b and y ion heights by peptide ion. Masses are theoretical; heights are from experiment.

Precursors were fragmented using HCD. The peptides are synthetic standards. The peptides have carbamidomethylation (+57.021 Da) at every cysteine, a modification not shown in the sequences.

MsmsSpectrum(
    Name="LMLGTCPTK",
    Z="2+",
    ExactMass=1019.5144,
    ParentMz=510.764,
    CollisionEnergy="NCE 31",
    masses=np.array([147.1128,245.1318,248.1605,345.2133,358.2159,454.2224,505.2439,516.2850,606.2916,663.3130,776.3971,907.4376]),
    heights=np.array([15,29,2,34,1,8,11,1,8,50,100,16]),
    assignment=["y(1)+","b(2)+","y(2)+","y(3)+","b(3)+","y(8)++","y(4)+","b(5)+","y(5)+","y(6)+","y(7)+","y(8)+"]
)

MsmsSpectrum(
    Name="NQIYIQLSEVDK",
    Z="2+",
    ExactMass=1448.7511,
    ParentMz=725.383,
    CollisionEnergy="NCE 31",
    masses=np.array([147.1128,243.1088,262.1397,356.1928,361.2082,409.7163,490.2508,519.2562,577.2828,690.3668,818.4254,873.4828,931.5095,1094.5729,1207.6569]),
    heights=np.array([7,100,4,34,8,1,5,6,13,14,13,1,22,37,23]),
    assignment=["y(1)+","b(2)+","y(2)+","b(3)+","y(3)+","y(7)++","y(4)+","b(4)+","y(5)+","y(6)+","y(7)+","b(7)+","y(8)+","y(9)+","y(10)+"]
)

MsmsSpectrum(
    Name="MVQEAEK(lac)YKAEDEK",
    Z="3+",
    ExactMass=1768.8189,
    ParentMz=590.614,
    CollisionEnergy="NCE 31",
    masses=np.array([147.1128,231.1162,276.1554,359.1747,360.1821,391.1823,441.7138,488.2173,520.2249,541.7719,559.2545,590.2894,606.2932,625.8079,641.8117,688.2971,706.3330,719.3570,770.3623,819.8965,882.4203,888.4131,1082.5364,1211.5790,1282.6161,1411.6587]),
    heights=np.array([3,4,5,1,1,1,1,1,1,1,1,100,1,1,2,1,2,1,3,1,1,1,1,1,1,1]),
    assignment=["y(1)+","b(2)+","y(2)+","b(3)+","y(6)++","y(3)+","y(7)++","b(4)+","y(4)+","y(8)++","b(5)+","b(9)++","y(9)++","b(10)++","y(10)++","b(6)+","y(11)++","y(6)+","y(12)++","y(13)++","y(7)+","b(7)+","y(8)+","y(9)+","y(10)+","y(11)+"]
)

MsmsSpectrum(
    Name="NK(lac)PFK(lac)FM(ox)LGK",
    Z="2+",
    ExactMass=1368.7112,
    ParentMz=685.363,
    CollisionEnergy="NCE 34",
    masses=np.array([147.1128,204.1343,315.1663,317.2183,412.2191,464.2537,528.2833,559.2875,611.3221,628.3414,759.4036,811.4382,958.5067,1055.5594]),
    heights=np.array([12,12,86,11,4,15,36,2,23,5,2,18,17,100]),
    assignment=["y(1)+","y(2)+","b(2)+","y(3)+","b(3)+","y(4)+","y(8)++","b(4)+","y(5)+","y(9)++","b(5)+","y(6)+","y(7)+","y(8)+"]
)

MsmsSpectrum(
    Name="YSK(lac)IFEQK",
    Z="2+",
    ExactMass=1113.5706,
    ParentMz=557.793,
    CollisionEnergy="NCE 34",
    masses=np.array([147.1128,251.1026,275.1714,404.2140,432.7449,451.2187,476.2609,551.2824,564.3028,664.3665,711.3712,840.4138,864.4825,951.5146]),
    heights=np.array([36,19,41,22,8,30,3,100,5,78,1,1,52,76]),
    assignment=["y(1)+","b(2)+","y(2)+","y(3)+","y(6)++","b(3)+","y(7)++","y(4)+","b(4)+","y(5)+","b(5)+","b(6)+","y(6)+","y(7)+"]
)

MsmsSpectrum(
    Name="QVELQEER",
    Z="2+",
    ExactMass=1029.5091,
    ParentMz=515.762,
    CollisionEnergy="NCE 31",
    masses=np.array([175.1190,228.1343,304.1616,337.6770,357.1768,470.2609,561.2627,674.3468,803.3893,902.4578]),
    heights=np.array([82,100,18,2,61,9,79,100,38,5]),
    assignment=["y(1)+","b(2)+","y(2)+","y(5)++","b(3)+","b(4)+","y(4)+","y(5)+","y(6)+","y(7)+"]
)

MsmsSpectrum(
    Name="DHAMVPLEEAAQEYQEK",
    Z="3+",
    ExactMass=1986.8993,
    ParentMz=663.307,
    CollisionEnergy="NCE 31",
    masses=np.array([147.1128,253.0931,276.1554,324.1302,326.1496,382.6916,404.2140,447.2129,448.2114,455.1707,483.7300,547.2527,548.2513,554.2391,567.2773,651.2919,696.3199,711.3219,764.3760,824.3785,893.4186,895.4156,966.4527,1022.4612,1093.4983,1095.4952,1224.5378]),
    heights=np.array([41,31,5,21,65,20,7,5,8,33,8,29,13,100,42,16,12,14,12,19,6,34,16,9,7,8,1]),
    assignment=["y(1)+","b(2)+","y(2)+","b(3)+","b(6)++","b(7)++","y(3)+","b(8)++","y(7)++","b(4)+","y(8)++","b(10)++","y(9)++","b(5)+","y(4)+","b(6)+","y(5)+","b(13)++","b(7)+","y(6)+","b(8)+","y(7)+","y(8)+","b(9)+","b(10)+","y(9)+","y(10)+"]
)

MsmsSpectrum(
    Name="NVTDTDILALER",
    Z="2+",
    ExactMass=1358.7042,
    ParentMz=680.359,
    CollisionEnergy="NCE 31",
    masses=np.array([175.1190,214.1186,304.1616,315.1663,417.2456,465.7664,488.2827,523.2798,531.2409,601.3668,714.4509,759.3519,829.4778,930.5255,1045.5524,1056.5571,1146.6001,1185.5997]),
    heights=np.array([78,79,13,26,15,4,26,5,3,26,21,1,24,24,39,2,100,3]),
    assignment=["y(1)+","b(2)+","y(2)+","b(3)+","y(3)+","y(8)++","y(4)+","y(9)++","b(5)+","y(5)+","y(6)+","b(7)+","y(7)+","y(8)+","y(9)+","b(10)+","y(10)+","b(11)+"]
)

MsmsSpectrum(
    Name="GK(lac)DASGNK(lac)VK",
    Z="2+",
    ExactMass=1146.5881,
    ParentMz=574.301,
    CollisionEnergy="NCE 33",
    masses=np.array([147.1128,246.1812,258.1448,373.1718,444.2089,446.2973,560.3402,617.3617,704.3937,775.4308,890.4578]),
    heights=np.array([8,7,45,28,4,7,5,16,36,37,100]),
    assignment=["y(1)+","y(2)+","b(2)+","b(3)+","b(4)+","y(3)+","y(4)+","y(5)+","y(6)+","y(7)+","y(8)+"]
)

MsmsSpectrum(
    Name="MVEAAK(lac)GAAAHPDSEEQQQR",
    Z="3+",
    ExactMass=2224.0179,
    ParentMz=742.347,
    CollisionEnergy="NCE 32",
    masses=np.array([175.1190,231.1162,303.1775,344.6723,351.6782,360.1588,431.1959,502.2330,558.7495,559.2947,627.2789,662.7974,688.3373,698.3160,702.3491,733.8346,759.3705,762.3453,817.3799,830.4077,862.4033,897.9219,901.4448,904.4119,933.4404,972.4819,997.9617,1019.4388,1047.4960,1109.5408,1116.4916,1253.5505,1324.5876,1395.6248,1408.6526,1466.6619,1523.6833,1537.6952]),
    heights=np.array([10,93,5,1,1,40,24,7,11,17,15,7,8,14,4,10,1,100,3,1,56,56,1,19,52,1,72,7,9,1,95,19,10,3,1,1,4,1]),
    assignment=["y(1)+","b(2)+","y(2)+","y(5)++","b(6)++","b(3)+","b(4)+","b(5)+","y(9)++","y(4)+","y(10)++","y(11)++","y(5)+","y(12)++","b(6)+","y(13)++","b(7)+","y(14)++","y(6)+","b(8)+","y(15)++","y(16)++","b(9)+","y(7)+","y(17)++","b(10)+","y(18)++","y(8)+","y(19)++","b(11)+","y(9)+","y(10)+","y(11)+","y(12)+","b(14)+","y(13)+","y(14)+","b(15)+"]
)

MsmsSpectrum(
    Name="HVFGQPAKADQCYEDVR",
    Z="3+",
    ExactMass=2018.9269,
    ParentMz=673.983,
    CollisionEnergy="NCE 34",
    masses=np.array([175.1190,237.1346,274.1874,389.2143,569.2831,681.3203,726.3328,737.3729,818.8729,841.3509,892.4070,941.9412,969.4095,1084.4364,1155.4735,1283.5685,1451.6583]),
    heights=np.array([69,81,100,8,43,11,38,17,8,6,34,13,22,19,44,17,20]),
    assignment=["y(1)+","b(2)+","y(2)+","y(3)+","b(5)+","y(5)+","y(12)++","b(7)+","y(14)++","y(6)+","y(15)++","y(16)++","y(7)+","y(8)+","y(9)+","y(10)+","y(12)+"]
)

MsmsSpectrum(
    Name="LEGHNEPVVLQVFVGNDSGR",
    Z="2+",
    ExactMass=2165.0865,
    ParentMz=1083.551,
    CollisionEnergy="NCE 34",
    masses=np.array([175.1190,319.1725,437.2143,551.2573,605.2638,680.2998,704.3322,851.4006,876.4210,950.4690,1078.5276,1088.5735,1191.6117,1290.6801,1486.8013,1615.8439,1729.8867]),
    heights=np.array([55,41,21,27,26,58,18,29,16,18,25,13,43,23,100,19,15]),
    assignment=["y(1)+","y(3)+","b(4)+","b(5)+","y(6)+","b(6)+","y(7)+","y(8)+","b(8)+","y(9)+","y(10)+","b(10)+","y(11)+","y(12)+","y(14)+","y(15)+","y(16)+"]
)